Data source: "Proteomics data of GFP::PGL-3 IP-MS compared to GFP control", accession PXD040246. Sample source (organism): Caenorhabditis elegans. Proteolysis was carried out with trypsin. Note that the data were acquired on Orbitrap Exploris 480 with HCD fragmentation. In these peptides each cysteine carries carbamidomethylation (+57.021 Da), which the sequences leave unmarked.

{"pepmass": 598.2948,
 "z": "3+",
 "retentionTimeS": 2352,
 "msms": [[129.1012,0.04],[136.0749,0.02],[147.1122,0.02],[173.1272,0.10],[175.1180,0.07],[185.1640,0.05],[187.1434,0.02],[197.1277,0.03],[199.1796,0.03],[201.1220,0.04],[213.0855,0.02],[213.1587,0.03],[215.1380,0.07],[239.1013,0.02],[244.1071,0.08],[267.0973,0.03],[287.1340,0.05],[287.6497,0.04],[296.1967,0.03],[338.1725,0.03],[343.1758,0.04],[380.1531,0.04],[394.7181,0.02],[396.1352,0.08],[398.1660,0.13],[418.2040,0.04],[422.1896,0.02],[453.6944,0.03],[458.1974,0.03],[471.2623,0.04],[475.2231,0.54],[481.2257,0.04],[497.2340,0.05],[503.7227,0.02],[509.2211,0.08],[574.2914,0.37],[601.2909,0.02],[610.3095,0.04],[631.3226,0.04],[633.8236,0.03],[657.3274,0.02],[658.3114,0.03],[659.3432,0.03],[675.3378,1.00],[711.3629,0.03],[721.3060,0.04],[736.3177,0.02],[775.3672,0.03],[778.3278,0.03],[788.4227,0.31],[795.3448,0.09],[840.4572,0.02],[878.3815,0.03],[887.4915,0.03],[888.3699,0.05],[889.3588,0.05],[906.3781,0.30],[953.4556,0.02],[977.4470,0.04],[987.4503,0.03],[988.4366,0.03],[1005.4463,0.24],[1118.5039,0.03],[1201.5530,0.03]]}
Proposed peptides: unassigned
Observed mass: 1791.863 Da